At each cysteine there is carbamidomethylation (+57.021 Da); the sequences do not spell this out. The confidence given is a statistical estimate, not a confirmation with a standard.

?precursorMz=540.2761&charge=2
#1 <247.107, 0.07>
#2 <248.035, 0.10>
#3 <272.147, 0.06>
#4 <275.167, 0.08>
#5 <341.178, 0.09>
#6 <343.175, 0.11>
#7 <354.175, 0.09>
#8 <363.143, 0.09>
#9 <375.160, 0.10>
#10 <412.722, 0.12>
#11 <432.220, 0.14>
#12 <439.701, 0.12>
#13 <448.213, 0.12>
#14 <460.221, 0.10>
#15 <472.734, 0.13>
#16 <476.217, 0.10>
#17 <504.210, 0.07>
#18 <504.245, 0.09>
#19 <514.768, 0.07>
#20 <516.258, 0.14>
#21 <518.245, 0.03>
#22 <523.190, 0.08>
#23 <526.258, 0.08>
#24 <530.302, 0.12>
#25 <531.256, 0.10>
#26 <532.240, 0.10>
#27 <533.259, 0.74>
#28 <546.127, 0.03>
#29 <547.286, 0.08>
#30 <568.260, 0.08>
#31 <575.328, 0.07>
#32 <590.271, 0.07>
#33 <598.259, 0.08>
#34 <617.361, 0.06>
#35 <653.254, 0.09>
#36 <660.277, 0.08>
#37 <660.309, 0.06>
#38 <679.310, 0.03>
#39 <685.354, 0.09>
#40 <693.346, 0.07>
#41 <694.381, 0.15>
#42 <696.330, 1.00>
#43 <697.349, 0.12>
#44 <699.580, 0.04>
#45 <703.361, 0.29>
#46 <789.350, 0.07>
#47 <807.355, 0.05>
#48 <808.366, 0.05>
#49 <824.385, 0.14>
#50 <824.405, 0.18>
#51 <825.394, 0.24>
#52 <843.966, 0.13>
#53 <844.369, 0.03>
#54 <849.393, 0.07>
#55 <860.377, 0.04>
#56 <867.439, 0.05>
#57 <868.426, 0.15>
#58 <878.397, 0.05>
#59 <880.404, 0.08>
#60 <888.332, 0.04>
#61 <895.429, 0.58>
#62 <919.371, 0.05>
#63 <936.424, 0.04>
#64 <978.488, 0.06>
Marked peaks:
343.175 y3-H2O
432.220 y4
439.701 y8-NH3^2
448.213 y8^2
533.259 y5
547.286 b5
679.310 y6-NH3
696.330 y6
807.355 y7-NH3
824.385 y7
878.397 y8-NH3
895.429 y8
Candidates:
1) AIAQYTADAR | 99%
Intensity explained: 40%
Bond coverage: 5 of 9
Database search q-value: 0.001
Measured neutral mass: 1078.538 Da
Order taken from the database: A1-I2, A7-R10

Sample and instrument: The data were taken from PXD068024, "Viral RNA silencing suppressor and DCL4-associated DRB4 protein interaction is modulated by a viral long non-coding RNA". The sample is from Nicotiana benthamiana. Sample conditions: material: leaf; treatment: TurboID-EYFP-p14 (bait); extract: streptavidin enrichment of biotinylated proteins; dose: 200 µM biotin; time: 40 h post-infiltration plus 6 h biotin; method: timsTOF Pro 2, DDA. Peptides were generated by digestion with trypsin.